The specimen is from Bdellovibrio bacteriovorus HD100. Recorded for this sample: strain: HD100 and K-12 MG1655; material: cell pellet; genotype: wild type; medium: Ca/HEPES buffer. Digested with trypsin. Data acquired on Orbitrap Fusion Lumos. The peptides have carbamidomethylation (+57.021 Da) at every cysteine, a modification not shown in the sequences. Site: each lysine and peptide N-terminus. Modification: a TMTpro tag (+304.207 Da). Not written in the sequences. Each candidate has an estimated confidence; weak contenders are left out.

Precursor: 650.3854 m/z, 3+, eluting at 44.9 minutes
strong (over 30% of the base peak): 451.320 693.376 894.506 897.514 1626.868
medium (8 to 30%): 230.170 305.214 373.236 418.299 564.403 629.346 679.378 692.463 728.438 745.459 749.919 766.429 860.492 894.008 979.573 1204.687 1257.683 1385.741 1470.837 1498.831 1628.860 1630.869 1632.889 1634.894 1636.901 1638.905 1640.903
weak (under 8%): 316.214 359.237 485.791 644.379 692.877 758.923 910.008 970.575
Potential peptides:
* IGRNPQTGEQIK (prob. 99%)
Monoisotopic mass: 1948.1351 Da
Source protein: Integration host factor subunit alpha (ihfA, Q6MMJ0)
Position in protein: 59-70
Measured neutral mass: 1948.134 Da
Stretches of unproven order: G2-R3, P5-Q6, T7-E9
Fragment assignments: y1 = 451.320 | b10++ = 693.376 | b4-NH3 = 728.438 | b9++ = 629.346 | y2 = 564.403 | b9 = 1257.683 | b11++ = 749.919 | a11 = 1470.837 | b1 = 418.299 | y8 = 1204.687 | y11++ = 766.429 | y6 = 979.573 | b4++ = 373.236 | b4 = 745.459 | b10 = 1385.741 | y3 = 692.463 | cleaved tag = 305.214 | b11 = 1498.831 | b3++ = 316.214 | precursor-H2O+++ = 644.379 | b6 = 970.575 | b6++ = 485.791